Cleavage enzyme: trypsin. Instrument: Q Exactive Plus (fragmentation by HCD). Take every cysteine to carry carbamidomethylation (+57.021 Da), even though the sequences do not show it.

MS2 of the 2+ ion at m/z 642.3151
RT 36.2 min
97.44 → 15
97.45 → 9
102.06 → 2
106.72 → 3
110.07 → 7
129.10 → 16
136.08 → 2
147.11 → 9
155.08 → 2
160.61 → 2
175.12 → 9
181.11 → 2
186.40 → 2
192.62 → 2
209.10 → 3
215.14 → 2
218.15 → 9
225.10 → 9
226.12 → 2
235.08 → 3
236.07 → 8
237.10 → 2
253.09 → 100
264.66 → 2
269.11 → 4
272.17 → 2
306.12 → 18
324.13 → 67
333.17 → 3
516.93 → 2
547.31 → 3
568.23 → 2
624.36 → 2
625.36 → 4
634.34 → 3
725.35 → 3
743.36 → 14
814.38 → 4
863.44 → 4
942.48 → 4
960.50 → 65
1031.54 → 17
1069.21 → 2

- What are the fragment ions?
  147.11: y1 +K, 218.15: y2 +A, 333.17: y3 +D, 547.31: y5 +TL, 634.34: y6 +S, 863.44: y9 +GAT, 960.50: y10 +P, 1031.54: y11 +A, 253.09: b2 +DH, 324.13: b3 +A, 129.10: y1-18, 942.48: y10-18, 235.08: b2-18, 306.12: b3-18, 225.10: a2, 155.08: internal-PG, 181.11: internal-HA-28, 209.10: internal-HA, 215.14: internal-TL, 226.12: internal-APG, 110.07: immonium H

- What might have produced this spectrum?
  DHAPGATSTLDAK - high

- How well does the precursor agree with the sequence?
  The mass error is +0.2 ppm, as the calculated m/z is 642.3149.

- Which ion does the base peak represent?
  Assignment for m/z 253.09: b2, i.e. the first 2 residues (DH), charge 1+.

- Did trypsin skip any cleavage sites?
  None present.